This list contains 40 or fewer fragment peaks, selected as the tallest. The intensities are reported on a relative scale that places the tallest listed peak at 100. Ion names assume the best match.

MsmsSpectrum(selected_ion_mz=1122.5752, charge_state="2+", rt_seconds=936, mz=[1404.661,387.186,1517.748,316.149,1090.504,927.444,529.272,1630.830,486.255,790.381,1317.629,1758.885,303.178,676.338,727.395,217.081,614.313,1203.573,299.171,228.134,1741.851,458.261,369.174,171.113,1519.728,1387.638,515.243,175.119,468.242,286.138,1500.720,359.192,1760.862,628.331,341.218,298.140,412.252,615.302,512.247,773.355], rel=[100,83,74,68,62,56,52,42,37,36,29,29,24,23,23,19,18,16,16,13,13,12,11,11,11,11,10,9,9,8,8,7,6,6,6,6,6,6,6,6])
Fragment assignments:
175.119 → y1 +R
303.178 → y2 +Q
529.272 → y4 +PE
676.338 → y5 +F
790.381 → y6 +N
927.444 → y7 +H
1090.504 → y8 +Y
1317.629 → y10 +NI
1404.661 → y11 +S
1517.748 → y12 +I
1630.830 → y13 +I
1758.885 → y14 +Q
217.081 → b2 +TD
316.149 → b3 +V
387.186 → b4 +A
486.255 → b5 +V
614.313 → b6 +Q
727.395 → b7 +I
512.247 → y4-17
773.355 → y6-17
1387.638 → y11-17
1500.720 → y12-17
1741.851 → y14-17
298.140 → b3-18
369.174 → b4-18
468.242 → b5-18
359.192 → a4
458.261 → a5
171.113 → internal VA
228.134 → internal VQ
286.138 → internal DVA
299.171 → internal AVQ
341.218 → internal VQI
412.252 → internal AVQI
Candidates:
#1 TDVAVQIISNIYHNFPEQR - 99%
Modifications: none
Elemental formula: C100H154N28O31
Error: +1.1 ppm
Explained intensity: 94%
Backbone bonds with an ion: 15 of 18
Neutral mass: 2243.136 Da
Order not shown by the fragments: T1-D2, N10-I11, P16-E17

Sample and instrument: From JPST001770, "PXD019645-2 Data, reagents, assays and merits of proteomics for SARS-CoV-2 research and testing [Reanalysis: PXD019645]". Proteins were proteolysed with trypsin. The instrument used was Orbitrap Fusion Lumos.